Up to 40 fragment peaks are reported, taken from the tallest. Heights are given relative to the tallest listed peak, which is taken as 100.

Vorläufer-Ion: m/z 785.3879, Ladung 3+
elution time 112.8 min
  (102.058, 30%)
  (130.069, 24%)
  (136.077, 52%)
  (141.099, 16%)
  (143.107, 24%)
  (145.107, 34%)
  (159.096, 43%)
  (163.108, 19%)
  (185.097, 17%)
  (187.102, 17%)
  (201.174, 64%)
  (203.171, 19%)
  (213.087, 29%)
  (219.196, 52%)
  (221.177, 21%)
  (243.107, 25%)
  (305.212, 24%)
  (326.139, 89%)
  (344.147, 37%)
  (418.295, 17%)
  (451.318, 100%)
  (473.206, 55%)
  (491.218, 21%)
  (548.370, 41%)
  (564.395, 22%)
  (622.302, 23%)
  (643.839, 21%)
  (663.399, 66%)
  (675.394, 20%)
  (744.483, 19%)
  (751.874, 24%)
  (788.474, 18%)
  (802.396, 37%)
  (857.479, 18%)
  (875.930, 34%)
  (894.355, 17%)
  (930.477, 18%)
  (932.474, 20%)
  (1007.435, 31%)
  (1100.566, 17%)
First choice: (+42.01)-AETFLFTSESVNEGHPDK(+304.21) (0.99)
Mods: acetylation on the N-terminus and an iTRAQ 8-plex tag on K18
Molecular formula: C97[13C]7H156N25[15N]O36
Bond coverage: 10 of 17
Neutral mass: 2353.142 Da
Residues whose order the peaks leave open: A1-T3, S8-E9, S10-V11, N12-E13, G14-H15, P16-D17
What each peak is: {"213.087": "internal PD", "305.212": "whole tag", "326.139": "b3-18", "344.147": "b3", "451.318": "y1", "473.206": "b4-18", "491.218": "b4", "643.839": "y9(2+)", "663.399": "y3", "751.874": "y11(2+)", "802.396": "y12(2+)", "857.479": "y5", "875.930": "y13(2+)", "932.474": "y14(2+)", "1100.566": "y7"}

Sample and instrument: The study's record names Lupinus albus and Lupinus mutabilis. Sample details: material: embryonic axes; time: 96 h in vitro culture; medium: Heller medium. The proteins had been digested by trypsin. Which instrument? Q Exactive.